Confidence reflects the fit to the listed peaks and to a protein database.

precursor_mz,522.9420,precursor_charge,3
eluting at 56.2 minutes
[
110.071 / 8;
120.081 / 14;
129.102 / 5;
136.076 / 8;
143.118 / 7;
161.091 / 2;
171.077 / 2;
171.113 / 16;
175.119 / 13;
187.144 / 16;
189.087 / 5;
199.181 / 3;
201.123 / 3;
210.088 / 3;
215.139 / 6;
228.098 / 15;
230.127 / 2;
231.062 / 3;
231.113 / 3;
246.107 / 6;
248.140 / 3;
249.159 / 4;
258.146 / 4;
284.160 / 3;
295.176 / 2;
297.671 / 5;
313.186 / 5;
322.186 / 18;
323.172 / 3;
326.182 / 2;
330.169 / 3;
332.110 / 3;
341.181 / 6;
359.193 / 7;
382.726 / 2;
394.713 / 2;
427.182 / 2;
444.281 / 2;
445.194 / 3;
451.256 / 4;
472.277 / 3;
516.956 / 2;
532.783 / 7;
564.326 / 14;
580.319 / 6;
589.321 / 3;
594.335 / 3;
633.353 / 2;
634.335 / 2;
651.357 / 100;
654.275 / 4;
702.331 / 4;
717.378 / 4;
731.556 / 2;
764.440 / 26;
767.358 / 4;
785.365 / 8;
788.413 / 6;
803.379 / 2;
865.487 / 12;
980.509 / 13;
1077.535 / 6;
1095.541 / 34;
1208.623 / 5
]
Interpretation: IGSTIDDTISK(+114.04)FR (near certain, 99%)
Precursor error: -0.5 ppm; Bonds covered: 11 of 12; Protein: Clathrin interactor 1 (Clint1, Q99KN9); Position in protein: 216-228; Taxon: Mus musculus; Precursor neutral mass: 1565.804 Da; Order not shown by the fragments: I1-G2
Marked peaks: 120.081 immonium F; 143.118 a2; 161.091 internal ST-28; 171.077 internal ST-18; 171.113 b2; 175.119 y1; 187.144 internal TI-28; 189.087 internal ST; 201.123 internal IS; 215.139 internal TI; 228.098 internal GST-18; 231.062 internal DD; 246.107 internal GST; 258.146 b3; 322.186 y2; 326.182 y4^2; 330.169 internal TID; 332.110 internal DDT; 341.181 b4-18; 359.193 b4; 382.726 y5^2; 444.281 a5; 445.194 internal TIDD; 472.277 b5; 564.326 y3; 633.353 y4-18; 634.335 y4-17; 651.357 y4; 702.331 b7; 764.440 y5; 785.365 b8-18; 803.379 b8; 865.487 y6; 980.509 y7; 1077.535 y8-18; 1095.541 y8; 1208.623 y9

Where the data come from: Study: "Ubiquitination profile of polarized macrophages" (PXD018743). The sample was sourced from Mus musculus. Experimental condition: material: macrophages; treatment: vehicle (PBS); extract: K-ε-GG ubiquitin remnant peptide enrichment. Protein cleavage by trypsin. Fragmentation: HCD; instrument: Q Exactive.